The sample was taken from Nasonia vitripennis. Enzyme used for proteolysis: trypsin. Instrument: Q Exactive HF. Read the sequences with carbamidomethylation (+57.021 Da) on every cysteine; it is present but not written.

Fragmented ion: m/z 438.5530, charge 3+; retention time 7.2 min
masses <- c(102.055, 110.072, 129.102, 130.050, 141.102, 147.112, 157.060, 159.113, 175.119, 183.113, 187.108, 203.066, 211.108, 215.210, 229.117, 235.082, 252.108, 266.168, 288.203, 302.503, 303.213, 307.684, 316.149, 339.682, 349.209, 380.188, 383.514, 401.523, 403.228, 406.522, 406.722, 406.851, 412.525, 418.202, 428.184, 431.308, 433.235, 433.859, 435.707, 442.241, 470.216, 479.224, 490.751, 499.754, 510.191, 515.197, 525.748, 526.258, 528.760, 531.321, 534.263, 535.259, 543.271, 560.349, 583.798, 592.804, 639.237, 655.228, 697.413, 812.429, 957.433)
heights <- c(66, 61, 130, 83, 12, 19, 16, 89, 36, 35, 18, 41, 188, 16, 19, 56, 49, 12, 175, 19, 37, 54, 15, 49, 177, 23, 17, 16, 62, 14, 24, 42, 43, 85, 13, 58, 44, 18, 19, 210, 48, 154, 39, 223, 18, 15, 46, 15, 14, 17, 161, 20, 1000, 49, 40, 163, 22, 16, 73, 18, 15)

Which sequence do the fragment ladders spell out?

The precursor is at m/z 438.5530, its charge is 3+, and its neutral mass is 1312.637 Da.

The y series goes from the C-terminus, and its starting value is water plus a proton (19.018):
y1 147.112: +128.094 = K
y2 303.213: +156.101 = R
y3 431.308: +128.095 = K
y4 560.349: +129.041 = E
y5 697.413: +137.064 = H
y6 812.429: +115.016 = D
Final y -> MH+: 501.22 = an unresolved gap

Series: b; read from: N-terminus; start: a proton (1.007):
b1 130.050: +129.043 = possibly E
b2 229.117: +99.067 = V
b3 316.149: +87.032 = S

Joining the ladders at b 316.149 and y 812.429: 186.07 = a gap that may be W, or A + D, or E + G (this step gives no order)

The steps fix [129.043 Da]VS[186.07 Da]DHEKRK, where a mass stands for residues that they leave open.

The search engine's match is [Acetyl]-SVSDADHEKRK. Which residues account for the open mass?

[Acetyl]-S weighs 129.043, for the gap of 129.043.
DA weighs 186.064, for the gap of 186.07.
Peptide mass: 1312.637 Da (calculated).

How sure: 0.99
Ion assignments: 102.055 -> a1 | 110.072 -> Imm-H | 129.102 -> y1-H2O | 130.050 -> b1 | 147.112 -> y1 | 159.113 -> VS-CO internal | 187.108 -> VS internal | 203.066 -> SD internal | 211.108 -> b2-H2O | 229.117 -> b2 | 303.213 -> y2 | 316.149 -> b3 | 349.209 -> y5^2 | 406.722 -> y6^2 | 431.308 -> y3 | 433.235 -> y7-H2O^2 | 442.241 -> y7^2 | 490.751 -> y8-H2O^2 | 499.754 -> y8^2 | 534.263 -> y9-H2O^2 | 543.271 -> y9^2 | 560.349 -> y4 | 583.798 -> y10-H2O^2 | 592.804 -> y10^2 | 697.413 -> y5 | 812.429 -> y6